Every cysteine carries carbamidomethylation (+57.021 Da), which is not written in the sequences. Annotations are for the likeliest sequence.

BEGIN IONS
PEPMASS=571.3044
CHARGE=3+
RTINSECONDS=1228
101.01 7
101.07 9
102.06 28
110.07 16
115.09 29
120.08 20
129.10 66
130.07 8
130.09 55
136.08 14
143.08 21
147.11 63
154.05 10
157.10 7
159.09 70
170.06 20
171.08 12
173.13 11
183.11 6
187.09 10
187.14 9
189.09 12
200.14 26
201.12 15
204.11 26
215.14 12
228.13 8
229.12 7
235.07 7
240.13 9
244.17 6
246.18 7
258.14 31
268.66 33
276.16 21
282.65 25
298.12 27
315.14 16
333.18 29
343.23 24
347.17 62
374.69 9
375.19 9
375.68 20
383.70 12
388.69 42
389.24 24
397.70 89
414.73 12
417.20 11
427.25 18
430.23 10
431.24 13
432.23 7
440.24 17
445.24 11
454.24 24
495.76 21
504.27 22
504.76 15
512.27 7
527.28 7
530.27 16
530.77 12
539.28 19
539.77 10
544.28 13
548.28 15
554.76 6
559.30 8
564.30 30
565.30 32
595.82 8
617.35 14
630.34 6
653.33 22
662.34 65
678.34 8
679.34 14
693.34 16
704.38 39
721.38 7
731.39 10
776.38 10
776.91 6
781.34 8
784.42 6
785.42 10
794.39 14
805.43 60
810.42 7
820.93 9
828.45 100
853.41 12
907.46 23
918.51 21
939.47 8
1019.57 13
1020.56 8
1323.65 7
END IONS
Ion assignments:
- Q immonium, 101.07
- E immonium, 102.06
- H immonium, 110.07
- a2, 115.09
- y1-H2O, 129.10
- y1-NH3, 130.09
- b2, 143.08
- y1, 147.11
- int(TS-H2O), 171.08
- int(SL-CO), 173.13
- int(SL-H2O), 183.11
- int(TL-CO), 187.14
- int(TS), 189.09
- int(SL), 201.12
- int(TL), 215.14
- int(LN[Deamidated]), 229.12
- y2-H2O, 258.14
- y2, 276.16
- b5^2+, 282.65
- b6^2+, 347.17
- b7-H2O^2+, 388.69
- y3, 389.24
- b7^2+, 397.70
- int(TSLN[Deamidated]), 417.20
- b8-H2O^2+, 445.24
- b8^2+, 454.24
- b9-H2O^2+, 495.76
- y4, 504.27
- b9^2+, 504.76
- b10-H2O^2+, 539.28
- b10-NH3^2+, 539.77
- b10^2+, 548.28
- b5, 564.30
- p-H2O^3+, 565.30
- b11-H2O^2+, 595.82
- y5, 617.35
- b12-H2O^2+, 653.33
- b12^2+, 662.34
- b6, 693.34
- y6, 704.38
- y12^2+, 721.38
- b7-H2O, 776.38
- y13-NH3^2+, 776.91
- y13^2+, 785.42
- b7, 794.39
- y7, 805.43
- y14^2+, 820.93
- y8, 918.51
Proposed sequence: AAQRHETLTSLN[Deamidated]LEK
Confidence: high
Theoretical neutral mass: 1710.8901 Da
Mass error: +0.8 ppm
Source protein: Protein FAM162A (FAM162A, Q96A26)
Protein positions: 125-139
Neutral mass: 1710.891 Da

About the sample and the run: Sample from Homo sapiens. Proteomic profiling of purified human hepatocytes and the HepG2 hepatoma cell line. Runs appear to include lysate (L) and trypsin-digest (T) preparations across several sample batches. The digesting enzyme was trypsin. The technique used to fragment the peptides was HCD.